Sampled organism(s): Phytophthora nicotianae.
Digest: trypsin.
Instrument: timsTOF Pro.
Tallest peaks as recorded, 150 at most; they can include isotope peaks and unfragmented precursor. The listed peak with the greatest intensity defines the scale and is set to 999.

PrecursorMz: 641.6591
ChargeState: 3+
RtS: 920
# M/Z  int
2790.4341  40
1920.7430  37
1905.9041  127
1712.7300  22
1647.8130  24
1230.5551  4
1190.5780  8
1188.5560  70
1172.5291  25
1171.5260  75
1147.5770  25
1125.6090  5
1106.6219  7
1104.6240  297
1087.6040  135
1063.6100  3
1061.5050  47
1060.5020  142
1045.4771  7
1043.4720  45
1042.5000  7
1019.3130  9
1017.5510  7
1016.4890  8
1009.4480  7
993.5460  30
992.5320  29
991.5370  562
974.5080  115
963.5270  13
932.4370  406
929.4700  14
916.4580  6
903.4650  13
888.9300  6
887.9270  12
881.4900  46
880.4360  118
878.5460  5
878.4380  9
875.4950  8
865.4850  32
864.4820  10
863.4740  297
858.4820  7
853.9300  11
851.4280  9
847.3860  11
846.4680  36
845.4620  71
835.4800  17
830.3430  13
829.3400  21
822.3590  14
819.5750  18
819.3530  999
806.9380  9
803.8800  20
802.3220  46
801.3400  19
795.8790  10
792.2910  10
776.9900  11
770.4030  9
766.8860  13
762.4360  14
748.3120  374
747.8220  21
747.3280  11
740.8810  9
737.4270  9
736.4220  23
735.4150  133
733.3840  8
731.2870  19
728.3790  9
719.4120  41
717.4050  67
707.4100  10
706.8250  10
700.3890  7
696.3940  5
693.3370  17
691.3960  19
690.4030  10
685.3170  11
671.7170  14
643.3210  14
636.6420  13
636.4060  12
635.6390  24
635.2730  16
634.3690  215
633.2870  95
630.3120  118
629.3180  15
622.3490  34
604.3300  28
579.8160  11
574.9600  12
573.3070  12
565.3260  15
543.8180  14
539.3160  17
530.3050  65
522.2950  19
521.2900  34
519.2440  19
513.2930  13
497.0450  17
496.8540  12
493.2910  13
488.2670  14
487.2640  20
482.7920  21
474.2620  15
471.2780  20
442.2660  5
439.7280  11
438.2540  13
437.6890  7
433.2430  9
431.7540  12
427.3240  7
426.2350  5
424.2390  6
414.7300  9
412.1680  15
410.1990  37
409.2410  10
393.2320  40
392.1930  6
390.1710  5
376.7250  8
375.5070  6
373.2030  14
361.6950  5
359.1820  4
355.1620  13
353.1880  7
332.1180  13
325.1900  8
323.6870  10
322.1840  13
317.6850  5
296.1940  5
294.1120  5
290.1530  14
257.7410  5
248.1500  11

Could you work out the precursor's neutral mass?
Evaluating 3 × (m/z − 1.00728) gives 1921.955 Da.

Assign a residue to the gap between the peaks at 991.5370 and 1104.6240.
The separation is 113.0870, consistent with leucine or isoleucine (L/I) at residue mass 113.0841.

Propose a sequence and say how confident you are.
ALHAQLTQQLADNQDEK (0.99)

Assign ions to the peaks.
  317.6850 b6++
  322.1840 b3
  393.2320 b4
  487.2640 b9-H2O++
  493.2910 a5
  519.2440 y4
  521.2900 b5
  522.2950 b5 isotope
  543.8180 b10-H2O++
  579.8160 b11-NH3++
  633.2870 y5
  634.3690 b6
  693.3370 y12-NH3++
  717.4050 b7-H2O
  731.2870 y6-NH3
  735.4150 b7
  736.4220 b7 isotope
  737.4270 b7 2nd isotope
  748.3120 y6
  766.8860 b14++
  801.3400 y7-H2O
  802.3220 y7-NH3
  819.3530 y7
  835.4800 a8
  845.4620 b8-H2O
  846.4680 b8-H2O isotope
  863.4740 b8
  864.4820 b8 isotope
  932.4370 y8
  974.5080 b9-NH3
  991.5370 b9
  992.5320 b9 isotope
  1042.5000 y9-H2O
  1043.4720 y9-NH3
  1060.5020 y9
  1061.5050 y9 isotope
  1087.6040 b10-NH3
  1104.6240 b10
  1171.5260 y10-NH3
  1172.5291 y10-NH3 isotope
  1188.5560 y10
  1647.8130 b15

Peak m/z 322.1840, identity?
mz=322.1840; ion=b3; description=the first 3 residues (ALH), charge 1+